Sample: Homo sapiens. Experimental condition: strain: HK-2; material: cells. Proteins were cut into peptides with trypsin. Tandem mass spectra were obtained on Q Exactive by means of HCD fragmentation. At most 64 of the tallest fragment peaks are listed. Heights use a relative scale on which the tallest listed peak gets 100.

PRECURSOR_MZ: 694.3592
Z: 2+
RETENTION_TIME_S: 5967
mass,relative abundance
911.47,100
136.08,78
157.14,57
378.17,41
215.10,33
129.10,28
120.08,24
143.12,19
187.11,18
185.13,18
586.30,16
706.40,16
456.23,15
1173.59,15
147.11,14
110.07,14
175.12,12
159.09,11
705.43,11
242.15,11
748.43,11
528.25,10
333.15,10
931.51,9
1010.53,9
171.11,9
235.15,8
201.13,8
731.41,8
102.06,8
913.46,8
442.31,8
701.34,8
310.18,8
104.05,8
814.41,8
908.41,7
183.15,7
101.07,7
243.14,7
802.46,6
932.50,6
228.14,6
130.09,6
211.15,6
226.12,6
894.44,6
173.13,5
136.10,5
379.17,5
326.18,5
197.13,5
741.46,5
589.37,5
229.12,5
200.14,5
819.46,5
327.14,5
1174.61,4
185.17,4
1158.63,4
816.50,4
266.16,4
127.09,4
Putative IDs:
* DVYVPLDFYTR (confidence 0.99)
PTMs: none; Precursor error: +15.8 ppm; Backbone bonds with an ion: 7 of 10; From protein: Serine/arginine-rich splicing factor 10 (SRSF10, O75494); Residues: 38-48; Taxon: Homo sapiens; Precursor neutral mass: 1386.704 Da; Residues whose order the peaks leave open: D1-V2, F8-T10
Identified fragments: y7 = 911.47, immonium Y = 136.08, b3 = 378.17, b2 = 215.10, immonium F = 120.08, a2 = 187.11, y4 = 586.30, y7(2+) = 456.23, y9 = 1173.59, y1 = 175.12, y8 = 1010.53, y5 = 701.34, y6 = 814.41, PL-28 internal = 183.15, PL internal = 211.15, y7-17 = 894.44, VP internal = 197.13